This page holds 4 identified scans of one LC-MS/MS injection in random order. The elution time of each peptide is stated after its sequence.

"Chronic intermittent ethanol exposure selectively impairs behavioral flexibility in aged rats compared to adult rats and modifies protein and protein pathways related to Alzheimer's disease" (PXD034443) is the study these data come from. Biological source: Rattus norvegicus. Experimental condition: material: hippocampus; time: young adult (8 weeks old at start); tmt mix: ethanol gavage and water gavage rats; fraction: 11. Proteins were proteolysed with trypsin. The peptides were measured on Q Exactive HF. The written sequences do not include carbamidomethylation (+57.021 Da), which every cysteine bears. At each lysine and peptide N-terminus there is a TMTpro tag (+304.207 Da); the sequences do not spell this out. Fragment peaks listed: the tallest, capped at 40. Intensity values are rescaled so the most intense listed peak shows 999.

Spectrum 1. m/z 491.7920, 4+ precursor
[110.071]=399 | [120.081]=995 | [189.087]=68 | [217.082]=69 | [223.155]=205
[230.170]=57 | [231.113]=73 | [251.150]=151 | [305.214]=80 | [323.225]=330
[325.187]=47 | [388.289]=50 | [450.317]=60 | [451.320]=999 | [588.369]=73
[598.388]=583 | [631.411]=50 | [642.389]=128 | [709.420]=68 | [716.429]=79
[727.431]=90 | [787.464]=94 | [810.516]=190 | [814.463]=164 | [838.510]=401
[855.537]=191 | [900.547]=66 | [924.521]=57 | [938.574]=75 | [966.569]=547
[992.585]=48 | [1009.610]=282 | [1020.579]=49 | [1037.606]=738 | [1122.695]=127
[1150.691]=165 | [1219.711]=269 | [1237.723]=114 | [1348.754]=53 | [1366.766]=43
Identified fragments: 451.320: y1 | 598.388: y2 | 727.431: y3 | 814.463: y4 | 642.389: b3 | 838.510: b5 | 966.569: b6 | 1037.606: b7 | 1150.691: b8 | 1237.723: b9 | 1366.766: b10 | 709.420: y3-H2O | 1020.579: b7-NH3 | 1219.711: b9-H2O | 1348.754: b10-H2O | 810.516: a5 | 938.574: a6 | 1009.610: a7 | 1122.695: a8 | 189.087: internal SE-CO | 217.082: internal SE | 325.187: internal PVQ | 110.071: immonium H | 120.081: immonium F | 305.214: tag ion
Call: HISPVQALSEFK (99%)
RT (min): 55.8

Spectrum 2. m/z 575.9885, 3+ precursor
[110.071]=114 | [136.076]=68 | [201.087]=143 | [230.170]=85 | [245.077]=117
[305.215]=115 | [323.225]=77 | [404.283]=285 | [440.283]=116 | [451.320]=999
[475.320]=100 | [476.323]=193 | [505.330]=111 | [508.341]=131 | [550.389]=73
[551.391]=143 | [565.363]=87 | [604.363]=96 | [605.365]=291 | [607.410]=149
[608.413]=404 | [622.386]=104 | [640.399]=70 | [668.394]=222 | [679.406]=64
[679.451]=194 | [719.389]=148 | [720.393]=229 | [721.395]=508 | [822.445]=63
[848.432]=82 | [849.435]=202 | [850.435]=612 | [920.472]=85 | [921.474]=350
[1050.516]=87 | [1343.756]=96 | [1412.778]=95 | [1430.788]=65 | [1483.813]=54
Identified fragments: 451.320: y1 | 550.389: y2 | 607.410: y3 | 404.283: b1 | 475.320: b2 | 604.363: b3 | 719.389: b4 | 848.432: b5 | 305.215: tag ion
Call: VAEDEAEAGVK (99%)
RT (min): 49.5

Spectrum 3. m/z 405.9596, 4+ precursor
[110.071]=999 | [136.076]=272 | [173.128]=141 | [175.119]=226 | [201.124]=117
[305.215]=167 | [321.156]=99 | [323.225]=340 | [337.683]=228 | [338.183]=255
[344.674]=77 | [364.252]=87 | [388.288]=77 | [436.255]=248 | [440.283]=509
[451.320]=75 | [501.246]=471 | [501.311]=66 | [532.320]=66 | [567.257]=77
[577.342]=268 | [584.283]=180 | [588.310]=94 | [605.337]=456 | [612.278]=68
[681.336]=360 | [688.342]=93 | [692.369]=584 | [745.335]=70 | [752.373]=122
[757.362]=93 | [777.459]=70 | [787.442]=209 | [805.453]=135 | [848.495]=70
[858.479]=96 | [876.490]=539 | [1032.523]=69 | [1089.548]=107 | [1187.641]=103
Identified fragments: 175.119: y1 | 338.183: y2 | 501.246: y3 | 745.335: y5 | 605.337: b2 | 692.369: b3 | 805.453: b4 | 876.490: b5 | 321.156: y2-NH3 | 584.283: y4-CH4SO | 681.336: y5-CH4SO | 752.373: y6-CH4SO | 1089.548: y9-CH4SO | 337.683: b3-H2O^2 | 787.442: b4-H2O | 858.479: b5-H2O | 440.283: a1 | 577.342: a2 | 777.459: a4 | 848.495: a5 | 173.128: internal SL-CO | 201.124: internal SL | 110.071: immonium H | 136.076: immonium Y | 305.215: tag ion
Call: YHSLAPM(+15.99)YYR (99%)
RT (min): 33.6

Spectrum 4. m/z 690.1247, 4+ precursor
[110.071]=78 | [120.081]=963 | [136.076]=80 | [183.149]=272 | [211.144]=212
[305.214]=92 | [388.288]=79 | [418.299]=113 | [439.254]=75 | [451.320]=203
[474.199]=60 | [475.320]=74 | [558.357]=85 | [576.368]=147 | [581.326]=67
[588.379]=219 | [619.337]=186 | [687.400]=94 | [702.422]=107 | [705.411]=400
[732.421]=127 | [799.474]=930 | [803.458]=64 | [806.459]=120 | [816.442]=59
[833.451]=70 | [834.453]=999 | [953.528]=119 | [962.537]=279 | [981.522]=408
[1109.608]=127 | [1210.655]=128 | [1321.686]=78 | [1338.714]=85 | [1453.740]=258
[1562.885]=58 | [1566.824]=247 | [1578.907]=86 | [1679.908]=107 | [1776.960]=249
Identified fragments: 451.320: y1 | 588.379: y2 | 702.422: y3 | 799.474: y4 | 962.537: y5 | 1109.608: y6 | 1210.655: y7 | 1338.714: y8 | 1453.740: y9 | 1566.824: y10 | 1679.908: y11 | 1776.960: y12 | 418.299: b1 | 475.320: b2 | 576.368: b3 | 705.411: b4 | 834.453: b5 | 981.522: b6 | 1321.686: y8-NH3 | 558.357: b3-H2O | 687.400: b4-H2O | 816.442: b5-H2O | 806.459: a5 | 953.528: a6 | 183.149: internal PL-CO | 211.144: internal PL | 439.254: internal PLID | 110.071: immonium H | 120.081: immonium F | 136.076: immonium Y | 305.214: tag ion
Call: LGTEEFPLIDQTFYPNHK (99%)
RT (min): 88.1